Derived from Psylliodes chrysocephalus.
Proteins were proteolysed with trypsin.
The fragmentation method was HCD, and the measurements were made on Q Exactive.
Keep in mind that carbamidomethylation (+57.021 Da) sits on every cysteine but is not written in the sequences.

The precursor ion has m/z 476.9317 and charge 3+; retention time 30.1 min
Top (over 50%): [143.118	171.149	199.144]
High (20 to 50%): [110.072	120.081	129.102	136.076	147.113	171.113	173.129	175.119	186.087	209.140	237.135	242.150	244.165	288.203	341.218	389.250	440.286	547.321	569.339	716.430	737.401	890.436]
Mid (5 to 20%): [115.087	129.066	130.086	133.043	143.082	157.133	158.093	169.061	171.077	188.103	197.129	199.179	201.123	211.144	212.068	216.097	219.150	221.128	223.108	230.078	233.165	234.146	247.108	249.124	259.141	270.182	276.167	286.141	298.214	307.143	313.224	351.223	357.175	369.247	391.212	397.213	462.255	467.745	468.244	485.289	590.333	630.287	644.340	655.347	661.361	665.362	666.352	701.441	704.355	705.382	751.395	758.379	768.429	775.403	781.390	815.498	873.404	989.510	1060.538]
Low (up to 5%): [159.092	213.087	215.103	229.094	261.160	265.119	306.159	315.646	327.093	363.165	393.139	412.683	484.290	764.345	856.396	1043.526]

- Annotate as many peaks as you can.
  175.119 -> y1; 276.167 -> y2; 389.250 -> y3; 547.321 -> y5; 661.361 -> y6; 775.403 -> y7; 890.436 -> y8; 989.510 -> y9; 1060.538 -> y10; 665.362 -> y13^2; 199.144 -> b2; 298.214 -> b3; 369.247 -> b4; 440.286 -> b5; 768.429 -> b8; 158.093 -> y1-17; 259.141 -> y2-17; 644.340 -> y6-17; 758.379 -> y7-17; 873.404 -> y8-17; 1043.526 -> y10-17; 751.395 -> b8-17; 171.149 -> a2; 242.150 -> int. VAA; 270.182 -> int. VVA; 286.141 -> int. AVD; 341.218 -> int. VVAA; 357.175 -> int. AAVD

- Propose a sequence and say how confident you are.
  VVVAAVDNNASLTR
Confidence in the match: high

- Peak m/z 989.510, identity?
  The ion observed at m/z 989.510 is y9. It represents the last 9 residues (VDNNASLTR), charge 1+.

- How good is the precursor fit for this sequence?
  By calculation the m/z is 476.9317, which means an error of 0.0 ppm.

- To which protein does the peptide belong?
  Cytochrome b-c1 complex subunit 2, mitochondrial (PSYICH_LOCUS1411, A0A9P0G6Y1), residues 43 to 56.